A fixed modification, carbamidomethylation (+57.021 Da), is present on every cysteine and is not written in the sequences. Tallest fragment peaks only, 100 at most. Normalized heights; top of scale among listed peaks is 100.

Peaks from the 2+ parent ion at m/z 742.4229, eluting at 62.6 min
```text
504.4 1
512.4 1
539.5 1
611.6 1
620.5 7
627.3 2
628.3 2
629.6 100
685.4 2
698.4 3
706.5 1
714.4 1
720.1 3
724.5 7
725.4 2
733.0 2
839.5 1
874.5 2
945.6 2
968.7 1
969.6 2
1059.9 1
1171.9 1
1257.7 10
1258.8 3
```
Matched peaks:
mz,ion
945.6,y9+
1257.7,y12+
629.6,y12++
620.5,y12-H2O++
1258.8,y12+ 13C
Plausible peptides:
1) IIPTNGSAEEVIIK (confidence 70%)
Observed mass: 1482.831 Da

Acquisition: The analysed material came from Myxococcus xanthus DK 1622. Conditions of this sample: strain: DK1622; material: colony cells from interaction zone; medium: CTT agar (1.5%); pairing: wild type with wild type (non-boundary); genotype: wild type. The digest was prepared with trypsin. Tandem mass spectra were obtained on LTQ Orbitrap Velos by means of CID fragmentation. Fragments were measured at unit resolution, so match them within 0.5 m/z.